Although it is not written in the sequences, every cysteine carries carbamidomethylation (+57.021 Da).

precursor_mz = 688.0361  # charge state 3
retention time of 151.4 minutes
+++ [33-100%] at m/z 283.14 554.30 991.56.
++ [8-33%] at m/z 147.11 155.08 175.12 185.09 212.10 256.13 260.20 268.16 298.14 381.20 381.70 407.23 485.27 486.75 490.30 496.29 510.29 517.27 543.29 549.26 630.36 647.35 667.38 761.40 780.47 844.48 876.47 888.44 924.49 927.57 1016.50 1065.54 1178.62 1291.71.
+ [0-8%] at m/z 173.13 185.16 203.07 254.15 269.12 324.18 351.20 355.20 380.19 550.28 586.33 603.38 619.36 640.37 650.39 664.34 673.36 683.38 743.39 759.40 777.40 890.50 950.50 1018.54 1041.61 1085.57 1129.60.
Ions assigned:
147.11	y1+ +K
260.20	y2+ +L
407.23	y3+ +M[Oxidation]
554.30	y4+ +F
667.38	y5+ +L
780.47	y6+ +L
991.56	y8+ +PN
496.29	y8++
876.47	y15++
490.30	y4-CH4SO+
603.38	y5-CH4SO+
927.57	y8-CH4SO+
1041.61	y9-CH4SO+
844.48	y15-CH4SO++
283.14	a2+
380.19	a3+
268.16	int(PGL)
510.29	int(PGLLE)
647.35	int(PGLLEH)
Peptide call: FYPGLLEHNPNLLFM[Oxidation]LK
Estimated probability: 90%
Molecular formula: C99H148N22O24S
Error: +5.2 ppm
Matched intensity: 45%
Bond coverage: 8 of 16
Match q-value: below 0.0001
Protein match: Ran-binding protein 10 (Ranbp10, Q6VN19)
Organism: Mus musculus
Order not fixed by the main ion series: F1-Y2, P3-N9, P10-N11

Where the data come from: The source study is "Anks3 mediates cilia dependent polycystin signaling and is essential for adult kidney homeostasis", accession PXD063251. The origin of the sample is Mus musculus. Conditions of this sample: strain: Pkd1 flox/flox; Pax8rtTA; TetOCre; material: primary kidney cell culture; extract: anti-Anks3 immunoprecipitate, 75 kDa gel band. Protease used: trypsin. These spectra were measured on Q Exactive Plus.